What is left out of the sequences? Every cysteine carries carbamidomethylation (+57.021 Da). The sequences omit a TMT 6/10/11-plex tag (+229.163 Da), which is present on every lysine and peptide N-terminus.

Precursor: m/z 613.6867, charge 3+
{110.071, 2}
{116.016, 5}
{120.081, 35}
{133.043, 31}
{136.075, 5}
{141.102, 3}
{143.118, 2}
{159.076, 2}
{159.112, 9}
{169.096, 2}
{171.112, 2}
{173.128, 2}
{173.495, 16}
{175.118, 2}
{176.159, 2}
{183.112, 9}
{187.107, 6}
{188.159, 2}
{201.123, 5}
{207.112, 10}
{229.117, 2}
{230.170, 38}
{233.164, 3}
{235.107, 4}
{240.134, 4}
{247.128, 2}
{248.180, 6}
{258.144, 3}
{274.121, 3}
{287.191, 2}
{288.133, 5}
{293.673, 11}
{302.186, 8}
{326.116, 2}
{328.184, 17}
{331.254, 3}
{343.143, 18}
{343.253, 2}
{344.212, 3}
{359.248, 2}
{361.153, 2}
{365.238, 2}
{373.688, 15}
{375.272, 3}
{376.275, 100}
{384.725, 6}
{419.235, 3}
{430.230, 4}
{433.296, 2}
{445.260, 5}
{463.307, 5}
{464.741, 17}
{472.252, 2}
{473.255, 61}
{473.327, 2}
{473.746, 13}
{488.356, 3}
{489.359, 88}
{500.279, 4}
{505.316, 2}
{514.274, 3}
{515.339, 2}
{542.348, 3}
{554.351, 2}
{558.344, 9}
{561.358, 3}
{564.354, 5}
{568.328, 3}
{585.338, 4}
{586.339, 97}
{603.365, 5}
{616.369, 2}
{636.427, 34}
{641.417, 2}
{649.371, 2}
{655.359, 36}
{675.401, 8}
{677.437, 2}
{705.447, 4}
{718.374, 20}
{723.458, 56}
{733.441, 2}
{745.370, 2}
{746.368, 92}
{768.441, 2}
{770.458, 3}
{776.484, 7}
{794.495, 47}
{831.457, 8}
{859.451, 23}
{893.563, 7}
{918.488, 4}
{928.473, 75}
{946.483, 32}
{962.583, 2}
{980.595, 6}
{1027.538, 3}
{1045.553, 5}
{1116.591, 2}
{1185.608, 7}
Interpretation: GGELCLSVASFLK - 0.99
Modifications: only the fixed ones
Formula: C77[13C]8H141N17[15N]2O23S
Monoisotopic mass: 1838.0378 Da
Precursor mass error: +0.3 ppm
Bond coverage: 12 of 12
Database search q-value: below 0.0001
Measured neutral mass: 1838.038 Da
Residues whose order the peaks leave open: none
Peak annotations:
  120.081 F immonium
  133.043 C(cam) immonium
  143.118 VA-CO internal
  159.076 AS internal
  159.112 SV-CO internal
  169.096 SV-H2O internal
  171.112 VA internal
  173.128 LS-CO internal
  183.112 LS-H2O internal
  187.107 SV internal
  201.123 LS internal
  207.112 SF-CO internal
  230.170 whole tag
  235.107 SF internal
  240.134 SVA-H2O internal
  258.144 SVA internal
  274.121 LC internal
  287.191 b1
  343.143 CLS-H2O internal
  344.212 b2
  359.248 y1-NH3
  361.153 CLS internal
  376.275 y1
  445.260 a3
  473.255 b3
  489.359 y2
  558.344 a4
  568.328 b4-H2O
  586.339 b4
  636.427 y3
  705.447 y4-H2O
  718.374 a5
  723.458 y4
  746.368 b5
  776.484 y5-H2O
  794.495 y5
  831.457 a6
  859.451 b6
  893.563 y6
  918.488 a7
  928.473 b7-H2O
  946.483 b7
  962.583 y7-H2O
  980.595 y7
  1027.538 b8-H2O
  1045.553 b8
  1116.591 b9
  1185.608 b10-H2O

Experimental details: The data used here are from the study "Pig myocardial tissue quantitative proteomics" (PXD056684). The analysed material came from Sus scrofa domesticus. Conditions of this sample: strain: Large White; material: myocardial tissue. The proteins underwent trypsin digestion. Run on Orbitrap Fusion, fragmented with HCD.